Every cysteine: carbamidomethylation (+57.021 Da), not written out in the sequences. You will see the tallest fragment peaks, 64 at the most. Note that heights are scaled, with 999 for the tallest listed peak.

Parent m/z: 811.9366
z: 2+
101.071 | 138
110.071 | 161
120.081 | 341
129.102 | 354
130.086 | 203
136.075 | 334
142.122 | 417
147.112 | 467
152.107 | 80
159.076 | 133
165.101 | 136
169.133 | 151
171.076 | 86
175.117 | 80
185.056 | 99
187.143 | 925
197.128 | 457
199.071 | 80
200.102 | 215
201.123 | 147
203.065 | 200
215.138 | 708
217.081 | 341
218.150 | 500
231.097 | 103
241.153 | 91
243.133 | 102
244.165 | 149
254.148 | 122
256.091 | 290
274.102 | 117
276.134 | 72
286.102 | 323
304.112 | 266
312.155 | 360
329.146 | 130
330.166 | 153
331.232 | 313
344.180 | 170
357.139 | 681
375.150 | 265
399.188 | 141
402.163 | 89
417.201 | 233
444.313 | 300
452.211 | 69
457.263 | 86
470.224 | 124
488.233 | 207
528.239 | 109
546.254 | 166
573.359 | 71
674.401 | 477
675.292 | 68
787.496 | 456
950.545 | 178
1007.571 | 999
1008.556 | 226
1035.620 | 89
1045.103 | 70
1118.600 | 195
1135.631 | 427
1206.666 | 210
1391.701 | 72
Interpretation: ITDSAQGYLTELLAK (0.99)
Monoisotopic mass: 1621.8563 Da
Precursor error: +1.4 ppm
Intensity explained: 77%
Bonds covered: 13 of 14
Order taken from the database: I1-T2
Explained peaks:
  1007.57 y9
  187.14 a2
  215.14 b2
  218.15 y2
  674.40 y6
  147.11 y1
  197.13 b2-H2O
  787.50 y7
  1135.63 y10
  312.16 b3-H2O
  129.10 y1-H2O
  217.08 int(TD)
  136.08 Y immonium
  286.10 int(TDS-H2O)
  331.23 y3
  444.31 y4
  256.09 int(DSA-H2O)
  304.11 int(TDS)
  375.15 int(TDSA)
  417.20 b4
  200.10 int(AQ)
  1206.67 y11
  488.23 b5
  130.09 y1-NH3
  203.07 int(DS)
  1118.60 y10-NH3
  950.55 y8
  344.18 int(LTE)
  330.17 b3
  201.12 y2-NH3
  399.19 b4-H2O
  101.07 Q immonium
  159.08 int(SA)
  470.22 b5-H2O
  274.10 int(DSA)
  231.10 int(TE)
  243.13 int(EL)
  185.06 int(DS-H2O)
  402.16 int(DSAQ)
  457.26 int(LTEL)
  199.07 int(TD-H2O)
  1391.70 y13-NH3
  573.36 y5

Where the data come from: Digestion enzyme: trypsin. Data were collected on Q Exactive. The software merged each recognised isotope cluster into one peak at charge 1.